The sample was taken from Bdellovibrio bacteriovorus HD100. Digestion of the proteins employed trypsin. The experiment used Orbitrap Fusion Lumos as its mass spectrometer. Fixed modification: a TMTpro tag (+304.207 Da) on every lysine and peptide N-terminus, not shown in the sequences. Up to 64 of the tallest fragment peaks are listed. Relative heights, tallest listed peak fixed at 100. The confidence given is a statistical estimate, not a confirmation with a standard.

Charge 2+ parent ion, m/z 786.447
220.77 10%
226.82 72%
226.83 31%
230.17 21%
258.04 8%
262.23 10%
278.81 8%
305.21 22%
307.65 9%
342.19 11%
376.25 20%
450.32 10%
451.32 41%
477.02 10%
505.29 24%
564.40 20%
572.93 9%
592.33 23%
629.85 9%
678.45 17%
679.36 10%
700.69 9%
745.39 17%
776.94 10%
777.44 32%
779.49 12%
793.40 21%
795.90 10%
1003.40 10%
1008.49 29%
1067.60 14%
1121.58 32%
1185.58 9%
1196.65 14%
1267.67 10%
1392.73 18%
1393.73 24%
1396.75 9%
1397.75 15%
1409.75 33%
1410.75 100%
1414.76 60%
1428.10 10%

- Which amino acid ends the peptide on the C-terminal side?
  The residue is lysine (K).

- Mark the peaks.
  [(451.32, "y1 +K"), (564.40, "y2 +L"), (678.45, "y3 +N"), (779.49, "y4 +T"), (1067.60, "y7 +SSN"), (1196.65, "y8 +E"), (376.25, "b1 +A"), (505.29, "b2 +E"), (592.33, "b3 +S"), (679.36, "b4 +S"), (793.40, "b5 +N"), (1008.49, "b7 +TN"), (1121.58, "b8 +L"), (777.44, "p-H2O++"), (305.21, "whole tag")]

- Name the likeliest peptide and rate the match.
  AESSNTNLK (0.99)

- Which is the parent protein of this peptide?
  Chemotaxis protein (B9G79_06760, A0A1Z3N797), residues 517 to 525.